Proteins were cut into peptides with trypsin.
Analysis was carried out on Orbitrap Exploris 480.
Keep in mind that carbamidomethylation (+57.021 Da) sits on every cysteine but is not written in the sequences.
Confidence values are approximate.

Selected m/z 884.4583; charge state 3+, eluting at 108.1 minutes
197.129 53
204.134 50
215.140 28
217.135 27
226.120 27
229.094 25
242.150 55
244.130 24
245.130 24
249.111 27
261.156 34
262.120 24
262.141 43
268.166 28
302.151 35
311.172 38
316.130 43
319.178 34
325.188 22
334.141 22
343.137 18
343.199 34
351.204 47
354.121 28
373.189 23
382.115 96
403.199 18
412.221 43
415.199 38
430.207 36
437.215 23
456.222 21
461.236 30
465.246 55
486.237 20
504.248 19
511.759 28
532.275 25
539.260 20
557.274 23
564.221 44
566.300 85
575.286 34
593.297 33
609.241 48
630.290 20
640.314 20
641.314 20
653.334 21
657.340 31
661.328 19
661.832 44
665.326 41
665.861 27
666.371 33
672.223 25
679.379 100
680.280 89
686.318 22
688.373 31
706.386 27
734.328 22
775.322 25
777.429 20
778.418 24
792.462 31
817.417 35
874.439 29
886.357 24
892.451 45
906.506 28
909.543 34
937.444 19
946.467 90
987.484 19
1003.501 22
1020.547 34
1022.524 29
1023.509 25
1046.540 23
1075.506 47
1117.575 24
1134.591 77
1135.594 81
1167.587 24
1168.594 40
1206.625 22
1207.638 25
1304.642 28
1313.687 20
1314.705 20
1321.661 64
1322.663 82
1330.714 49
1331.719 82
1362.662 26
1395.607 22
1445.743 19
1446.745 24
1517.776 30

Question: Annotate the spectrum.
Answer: y(2) 204.134, b(3) 302.151, int PVN 311.172, int NNN 343.137, y(3) 351.204, int PFQ 373.189, b(4) 430.207, int HLAD 437.215, int NNNI 456.222, y(4) 465.246, b(9) 2+ 511.759, int PVNNN 539.260, y(5) 566.300, b(6)-NH3 640.314, b(6) 657.340, b(12) 2+ 661.328, y(12) 2+ 665.861, y(6) 679.379, y(7) 792.462, y(8) 906.506, y(9) 1020.547, b(10)-H2O 1117.575, y(10) 1134.591, b(10) 1135.594, b(11) 1206.625, b(11) isotope 1207.638, b(12)-NH3 1304.642, y(12)-NH3 1313.687, b(12) 1321.661, b(12) isotope 1322.663, y(12) 1330.714, y(13) 1445.743, y(13) isotope 1446.745, b(14) 1517.776

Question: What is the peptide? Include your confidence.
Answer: GPFQNLVEHLADPVNNNILTNFGK (confidence 99%)

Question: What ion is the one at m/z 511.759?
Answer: m/z 511.759, ion b(9) 2+, the first 9 residues (GPFQNLVEH), charge 2+.

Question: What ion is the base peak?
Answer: m/z 679.379 = y(6); the last 6 residues (LTNFGK), charge 1+.